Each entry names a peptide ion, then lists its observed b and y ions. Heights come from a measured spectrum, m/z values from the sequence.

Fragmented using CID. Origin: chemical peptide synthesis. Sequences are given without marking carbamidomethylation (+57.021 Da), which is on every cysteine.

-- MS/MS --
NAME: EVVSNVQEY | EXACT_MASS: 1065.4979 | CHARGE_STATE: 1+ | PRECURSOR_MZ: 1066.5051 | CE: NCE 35
[885.4312,100] = b8+
[739.3257,85] = y6+
[628.3301,81] = b6+
[756.3887,37] = b7+
[838.3941,32] = y7+
[439.1823,20] = y3+
[529.2617,18] = b5+
[652.2937,13] = y5+
[538.2507,7] = y4+
[328.1867,3] = b3+
[311.1237,1] = y2+
[415.2187,1] = b4+
[937.4625,1] = y8+

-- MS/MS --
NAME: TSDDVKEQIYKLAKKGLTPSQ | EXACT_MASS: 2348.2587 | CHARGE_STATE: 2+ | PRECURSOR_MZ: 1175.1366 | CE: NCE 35
[1010.0597,100] = b18++
[966.0698,51] = y17++
[1023.5833,40] = y18++
[1102.1021,32] = b20++
[1333.7838,30] = y12+
[1491.7689,30] = b13+
[929.5414,27] = y9+
[858.5043,25] = y8+
[1747.9589,24] = b15+
[730.4094,23] = y7+
[1042.6255,22] = y10+
[1420.7318,21] = b12+
[1619.8639,20] = b14+
[959.5358,20] = b17++
[1016.4895,17] = b9+
[916.5356,14] = y16++
[1307.6478,14] = b11+
[1703.9690,14] = y15+
[903.4054,12] = b8+
[1918.0645,12] = b17+
[1574.9265,12] = y14+
[1446.8679,11] = y13+
[775.3469,10] = b7+
[1058.5861,7] = b19++
[432.2089,6] = y4+
[1081.0968,6] = y19++
[1179.5529,5] = b10+
[874.4831,5] = b15++
[518.2093,4] = b5+
[602.3144,4] = y6+
[646.3043,3] = b6+
[852.4882,3] = y15++
[810.4356,3] = b14++
[1124.6128,3] = y20++
[331.1612,3] = y3+
[1832.0640,2] = y16+
[419.1409,2] = b4+
[1804.9803,2] = b16+
[787.9669,1] = y14++
[746.3881,1] = b13++
[545.2930,1] = y5+
[710.8696,1] = b12++
[723.9376,1] = y13++
[667.3956,1] = y12++
[1931.1324,1] = y17+
[590.2800,1] = b10++
[654.3275,1] = b11++

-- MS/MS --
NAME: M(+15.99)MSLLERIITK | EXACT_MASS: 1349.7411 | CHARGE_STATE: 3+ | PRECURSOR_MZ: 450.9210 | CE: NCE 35
[536.8398,100] = y9++
[493.3239,46] = y8++
[602.3601,41] = y10++
[602.8251,41] = b10++
[436.7818,26] = y7++
[380.2398,16] = y6++
[439.2172,14] = b7++
[279.0832,11] = b2+
[315.7185,9] = y5++
[495.7592,7] = b8++
[361.2445,5] = y3+
[248.1605,3] = y2+
[366.1152,2] = b3+
[147.1128,2] = y1+
[474.3286,2] = y4+
[552.3012,2] = b9++
[630.4297,1] = y5+
[592.2833,1] = b5+
[990.5111,1] = b8+
[237.6679,1] = y4++
[759.4723,1] = y6+
[877.4270,1] = b7+
[872.5564,1] = y7+
[479.1992,1] = b4+
[181.1259,1] = y3++
[721.3259,1] = b6+
[1103.5951,1] = b9+
[985.6404,1] = y8+

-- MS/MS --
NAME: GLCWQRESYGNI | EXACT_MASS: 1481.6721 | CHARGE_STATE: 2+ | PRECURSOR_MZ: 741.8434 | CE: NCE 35
[1180.5204,100] = b9+
[1017.4571,70] = b8+
[930.4250,51] = b7+
[838.4053,36] = y7+
[590.7639,35] = b9++
[1237.5419,31] = b10+
[466.2296,31] = y4+
[1152.5432,28] = y9+
[801.3824,27] = b6+
[682.3043,27] = y6+
[656.7906,27] = y10++
[966.4639,25] = y8+
[645.2814,22] = b5+
[303.1663,22] = y3+
[619.2746,20] = b10++
[553.2617,17] = y5+
[331.1435,15] = b3+
[517.2228,11] = b4+
[713.3326,10] = y11++
[576.7753,9] = y9++
[246.1448,9] = y2+
[509.2322,4] = b8++
[401.1949,3] = b6++
[1351.5848,2] = b11+
[1312.5739,2] = y10+
[1425.6580,1] = y11+

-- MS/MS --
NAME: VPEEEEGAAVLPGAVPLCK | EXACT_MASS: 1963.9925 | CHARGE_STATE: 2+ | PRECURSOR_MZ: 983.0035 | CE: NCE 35
[841.3574,100] = b8+
[841.4600,100] = y8+
[1124.5470,72] = b11+
[1124.6497,72] = y11+
[954.5441,56] = y9+
[517.2803,38] = y4+
[1448.7268,37] = b15+
[1011.4630,27] = b10+
[1053.6125,24] = y10+
[912.3945,22] = b9+
[1252.7083,14] = y13+
[1349.6583,6] = b14+
[713.2988,6] = b6+
[1195.6868,5] = y12+
[1381.7509,5] = y14+
[616.3487,5] = y5+
[933.4693,4] = y18++
[1510.7933,3] = y15+
[744.4073,3] = y7+
[307.1435,2] = y2+
[584.2562,2] = b5+
[770.3203,2] = b7+
[1818.8943,2] = b18+
[687.3858,1] = y6+
[1221.5997,1] = b12+
[1658.8635,1] = b17+
[1639.8359,1] = y16+
[1768.8785,1] = y17+
[1278.6212,1] = b13+
[598.3470,1] = y12++
[455.2137,1] = b4+
[420.2275,1] = y3+
[527.3099,1] = y10++
[1545.7795,1] = b16+
[326.1711,1] = b3+
[820.4216,1] = y16++
[562.8284,1] = y11++

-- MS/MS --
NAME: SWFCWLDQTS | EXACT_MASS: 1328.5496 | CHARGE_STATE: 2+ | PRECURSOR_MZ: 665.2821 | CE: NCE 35
[880.3810,100] = b6+
[274.1186,60] = b2+
[1123.4666,50] = b8+
[421.1870,49] = b3+
[581.2177,49] = b4+
[563.2672,48] = y5+
[767.2970,29] = b5+
[749.3464,21] = y6+
[1056.4456,18] = y8+
[995.4080,17] = b7+
[909.3771,16] = y7+
[450.1831,16] = y4+
[207.0975,9] = y2+
[335.1561,4] = y3+
[1224.5143,3] = b9+

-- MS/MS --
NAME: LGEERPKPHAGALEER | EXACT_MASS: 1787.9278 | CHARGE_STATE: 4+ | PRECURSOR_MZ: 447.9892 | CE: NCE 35
[559.2885,100] = y15+++
[540.2814,15] = y14+++
[522.7829,14] = b9++
[622.3307,12] = b12++
[497.2672,9] = y13+++
[415.2229,9] = b12+++
[304.1616,8] = y2+
[433.2041,7] = y3+
[495.9318,6] = b14+++
[373.1956,6] = y7++
[678.8727,5] = b13++
[674.3468,4] = y6+
[546.2882,4] = y4+
[391.5439,3] = b11+++
[617.3253,3] = y5+
[273.6477,2] = y4++
[558.3015,2] = b10++
[171.1128,1] = b2+
[745.3839,1] = y7+
[745.3972,1] = y13++
[743.3940,1] = b14++
[175.1190,1] = y1+
[454.2530,1] = y12+++
[454.2534,1] = b8++
[602.8253,1] = y11++
[309.1663,1] = y5++
[586.8122,1] = b11++
[405.7271,1] = b7++
[490.2514,1] = y9++
[429.1980,1] = b4+
[585.2991,1] = b5+
[348.8577,1] = b9+++
[441.7250,1] = y8++
[300.1554,1] = b3+
[402.2193,1] = y11+++
[337.6770,1] = y6++
[293.1532,1] = b5++
[554.2989,1] = y10++
[217.1057,1] = y3++
[303.1714,1] = b8+++
[882.4428,1] = y8+
[680.8759,1] = y12++
[979.4955,1] = y9+
[369.8683,1] = y10+++
[810.4468,1] = b7+